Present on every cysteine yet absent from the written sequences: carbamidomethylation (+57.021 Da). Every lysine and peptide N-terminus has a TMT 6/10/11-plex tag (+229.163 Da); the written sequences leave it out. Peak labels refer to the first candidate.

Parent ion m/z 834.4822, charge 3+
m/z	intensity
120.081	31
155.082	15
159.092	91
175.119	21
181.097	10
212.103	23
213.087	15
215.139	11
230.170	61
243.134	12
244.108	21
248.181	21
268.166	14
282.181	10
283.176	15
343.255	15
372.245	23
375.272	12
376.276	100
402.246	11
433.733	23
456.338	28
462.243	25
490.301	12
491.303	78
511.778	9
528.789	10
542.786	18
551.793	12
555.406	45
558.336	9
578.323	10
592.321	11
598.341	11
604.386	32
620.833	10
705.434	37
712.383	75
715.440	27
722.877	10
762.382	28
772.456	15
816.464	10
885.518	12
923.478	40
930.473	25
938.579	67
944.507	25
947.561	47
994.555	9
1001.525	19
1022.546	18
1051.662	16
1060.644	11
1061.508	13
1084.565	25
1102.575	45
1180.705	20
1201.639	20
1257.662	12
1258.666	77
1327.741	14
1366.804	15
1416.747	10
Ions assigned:
175.119: y1
230.170: tag ion
372.245: b2
558.336: y5
598.341: b4
712.383: b5
923.478: b8
938.579: y9
994.555: a9
1022.546: b9
1051.662: y10
1180.705: y11
1366.804: y13
Best match: AAPENPGGVLSVELPGLLAQLAR
ID confidence: 99%
Could also be: none
Formula: C109[13C]4H190N29[15N]O33
Calculated mass: 2500.4216 Da
Precursor mass error: +1.3 ppm
Matched intensity: 24%
Bonds covered: 11 of 22
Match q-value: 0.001
Organism: Homo sapiens

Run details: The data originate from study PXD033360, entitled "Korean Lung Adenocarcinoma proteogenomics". The biological source of the sample is Homo sapiens. Experimental condition: material: lung tissue; clinical group: never-smoker lung adenocarcinoma without EGFR or ALK alteration; extract: tryptic peptides, high-pH reversed-phase fraction, global proteome; fraction: 12. The peptides come from proteins digested with trypsin. Mass spectrometer: Q Exactive. Fragmentation method: HCD.